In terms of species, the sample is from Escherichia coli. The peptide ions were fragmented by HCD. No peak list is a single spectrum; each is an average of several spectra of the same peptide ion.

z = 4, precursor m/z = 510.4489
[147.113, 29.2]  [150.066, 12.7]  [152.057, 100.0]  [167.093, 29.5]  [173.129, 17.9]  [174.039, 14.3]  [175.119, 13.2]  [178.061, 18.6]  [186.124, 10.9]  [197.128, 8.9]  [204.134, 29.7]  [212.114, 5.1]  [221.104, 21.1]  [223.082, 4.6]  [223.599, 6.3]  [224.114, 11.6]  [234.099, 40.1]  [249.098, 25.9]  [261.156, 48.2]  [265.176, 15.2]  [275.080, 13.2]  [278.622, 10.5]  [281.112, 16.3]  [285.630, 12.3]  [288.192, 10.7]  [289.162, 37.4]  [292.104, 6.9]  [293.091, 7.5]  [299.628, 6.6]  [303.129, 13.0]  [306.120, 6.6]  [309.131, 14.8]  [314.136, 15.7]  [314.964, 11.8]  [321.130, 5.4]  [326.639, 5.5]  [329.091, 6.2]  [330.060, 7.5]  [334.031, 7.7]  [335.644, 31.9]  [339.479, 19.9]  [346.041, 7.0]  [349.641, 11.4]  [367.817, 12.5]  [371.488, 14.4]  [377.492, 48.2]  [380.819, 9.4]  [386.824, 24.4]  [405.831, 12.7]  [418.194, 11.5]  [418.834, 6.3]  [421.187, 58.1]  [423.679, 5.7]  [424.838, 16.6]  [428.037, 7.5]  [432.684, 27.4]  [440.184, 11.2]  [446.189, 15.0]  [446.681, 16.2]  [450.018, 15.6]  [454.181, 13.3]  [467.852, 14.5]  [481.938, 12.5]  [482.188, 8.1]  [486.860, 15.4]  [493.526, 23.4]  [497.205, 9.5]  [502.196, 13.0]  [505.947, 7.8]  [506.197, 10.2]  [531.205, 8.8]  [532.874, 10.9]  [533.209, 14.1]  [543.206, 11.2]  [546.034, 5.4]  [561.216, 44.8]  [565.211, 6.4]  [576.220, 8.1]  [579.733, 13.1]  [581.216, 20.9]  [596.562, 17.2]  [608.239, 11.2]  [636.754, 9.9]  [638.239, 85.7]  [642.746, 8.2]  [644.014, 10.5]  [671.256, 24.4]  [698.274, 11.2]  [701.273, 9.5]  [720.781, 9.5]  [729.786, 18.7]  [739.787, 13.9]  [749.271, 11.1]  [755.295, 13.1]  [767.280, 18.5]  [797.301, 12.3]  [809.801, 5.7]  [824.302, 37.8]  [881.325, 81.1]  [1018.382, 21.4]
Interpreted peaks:
147.113  y1
204.134  y2
261.156  y3
421.187  y4
581.216  y5
638.239  y6
767.280  y7
824.302  y8
881.325  y9
1018.382  y10
642.746  y12(2+)
671.256  y13(2+)
739.787  y14(2+)
493.526  y14(3+)
797.301  y15(2+)
596.562  y17(3+)
481.938  y18(4+)
309.131  b4
446.189  b5
223.599  b5(2+)
561.216  b6
281.112  b6(2+)
698.274  b7
349.641  b7(2+)
755.295  b8
446.681  b9(2+)
579.733  b11(2+)
386.824  b11(3+)
608.239  b12(2+)
405.831  b12(3+)
636.754  b13(2+)
424.838  b13(3+)
701.273  b14(2+)
467.852  b14(3+)
729.786  b15(2+)
486.860  b15(3+)
809.801  b16(2+)
186.124  y2-H2O
749.271  y7-H2O
565.211  y11-H2O(2+)
234.099  b3-H2O
543.206  b6-H2O
502.196  b10-H2O(2+)
720.781  b15-H2O(2+)
224.114  a3
418.194  a5
505.947  parent-H2O(4+)
506.197  parent-NH3(4+)
275.080  C(+57.02)GG internal
482.188  y18(4+) iso1
Candidate sequences:
* GGHGHDHGHEHGGEGC(+57.02)C(+57.02)GGK (confidence 99%)
Calculated mass: 2037.7667 Da
Matched intensity: 57%
Protein match: FKBP-type peptidyl-prolyl cis-trans isomerase SlyD (slyD, P0A9K9)
Organism: Escherichia coli
Residues whose order the peaks leave open: none